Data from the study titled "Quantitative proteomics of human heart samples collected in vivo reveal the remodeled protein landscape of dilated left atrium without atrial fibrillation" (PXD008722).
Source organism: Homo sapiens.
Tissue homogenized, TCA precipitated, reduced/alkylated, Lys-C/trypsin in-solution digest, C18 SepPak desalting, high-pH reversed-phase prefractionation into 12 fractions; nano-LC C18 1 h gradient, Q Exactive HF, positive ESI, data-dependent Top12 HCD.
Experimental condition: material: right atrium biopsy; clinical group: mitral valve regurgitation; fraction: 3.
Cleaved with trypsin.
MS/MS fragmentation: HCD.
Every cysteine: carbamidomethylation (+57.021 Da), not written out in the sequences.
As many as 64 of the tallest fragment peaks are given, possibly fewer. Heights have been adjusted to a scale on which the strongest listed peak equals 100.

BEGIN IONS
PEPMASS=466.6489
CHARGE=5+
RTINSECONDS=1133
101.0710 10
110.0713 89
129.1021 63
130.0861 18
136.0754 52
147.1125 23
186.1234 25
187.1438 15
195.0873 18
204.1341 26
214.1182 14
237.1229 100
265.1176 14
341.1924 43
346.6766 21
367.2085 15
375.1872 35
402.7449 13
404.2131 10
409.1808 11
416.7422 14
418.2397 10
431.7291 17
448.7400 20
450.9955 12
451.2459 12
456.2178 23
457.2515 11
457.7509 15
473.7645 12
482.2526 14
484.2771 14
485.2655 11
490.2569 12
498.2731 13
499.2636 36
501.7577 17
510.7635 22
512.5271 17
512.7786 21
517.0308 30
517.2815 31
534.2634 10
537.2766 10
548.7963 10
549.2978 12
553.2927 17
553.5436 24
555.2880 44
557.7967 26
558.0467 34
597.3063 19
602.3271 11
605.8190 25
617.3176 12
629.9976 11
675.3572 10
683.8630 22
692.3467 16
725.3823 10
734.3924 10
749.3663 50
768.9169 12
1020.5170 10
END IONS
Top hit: TYVRDKPHVNVGTIGHVDHGK (prob. 0.99)
Chemical formula: C102H161N33O30; Explained intensity: 69%; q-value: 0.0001; Protein: Elongation factor Tu, mitochondrial (TUFM, P49411); Protein positions: 53-73
Peaks accounted for: y1 147.1125; y2 204.1341; y3 341.1924; y4 456.2178; y5 555.2880; y6 692.3467; y6(2+) 346.6766; y7 749.3663; y7(2+) 375.1872; y8(2+) 431.7291; y9(2+) 482.2526; y10 1020.5170; y10(2+) 510.7635; y12(2+) 617.3176; b2 265.1176; b8(2+) 499.2636; b9(2+) 548.7963; b10(2+) 605.8190; b10(3+) 404.2131; b12(2+) 683.8630; b13(2+) 734.3924; y1-18 129.1021; y1-17 130.0861; y2-18 186.1234; y5-18 537.2766; y10-18(2+) 501.7577; b8-18(2+) 490.2569; b10-17(2+) 597.3063; b13-18(2+) 725.3823; a2 237.1229; internal GH 195.0873; internal VN 214.1182; internal GHVD 409.1808; internal YVRD 534.2634; H immonium 110.0713; Y immonium 136.0754; b9(2+) isotope 549.2978